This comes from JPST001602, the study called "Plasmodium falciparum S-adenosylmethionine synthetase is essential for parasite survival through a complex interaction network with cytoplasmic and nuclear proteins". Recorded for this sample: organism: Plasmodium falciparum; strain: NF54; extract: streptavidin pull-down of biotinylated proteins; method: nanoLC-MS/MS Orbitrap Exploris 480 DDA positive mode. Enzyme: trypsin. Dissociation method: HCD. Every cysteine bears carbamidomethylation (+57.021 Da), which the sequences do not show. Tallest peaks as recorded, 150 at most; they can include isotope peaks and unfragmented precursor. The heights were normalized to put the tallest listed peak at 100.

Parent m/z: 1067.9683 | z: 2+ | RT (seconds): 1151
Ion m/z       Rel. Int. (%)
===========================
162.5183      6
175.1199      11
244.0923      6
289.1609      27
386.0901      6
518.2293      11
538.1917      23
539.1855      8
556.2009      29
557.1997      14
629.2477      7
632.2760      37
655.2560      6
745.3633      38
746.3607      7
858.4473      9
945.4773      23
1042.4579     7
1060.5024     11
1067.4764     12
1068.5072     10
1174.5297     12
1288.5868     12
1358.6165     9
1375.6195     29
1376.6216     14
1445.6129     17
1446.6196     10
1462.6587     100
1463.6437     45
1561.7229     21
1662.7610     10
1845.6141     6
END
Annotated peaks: 175.1199 is y(1) | 244.0923 is b(2) | 289.1609 is y(2) | 518.2293 is y(4) | 556.2009 is b(5)-H2O | 557.1997 is b(5)-H2O isotope | 632.2760 is y(5) | 655.2560 is b(6)-H2O | 745.3633 is y(6) | 746.3607 is y(6) isotope | 858.4473 is y(7) | 945.4773 is y(8) | 1060.5024 is y(9) | 1174.5297 is y(10) | 1288.5868 is y(11) | 1358.6165 is y(12)-NH3 | 1375.6195 is y(12) | 1376.6216 is y(12) isotope | 1445.6129 is y(13)-NH3 | 1446.6196 is y(13)-NH3 isotope | 1462.6587 is y(13) | 1561.7229 is y(14) | 1662.7610 is y(15)
Call: ENDNTVSSNNDSIINNDNR - 0.99
Monoisotopic mass: 2133.9159 Da
Mass error: +2.9 ppm
Explained intensity: 78%
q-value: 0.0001
Observed mass: 2133.922 Da
Residues the ladder does not order: E1-N2, D3-N4, N16-D17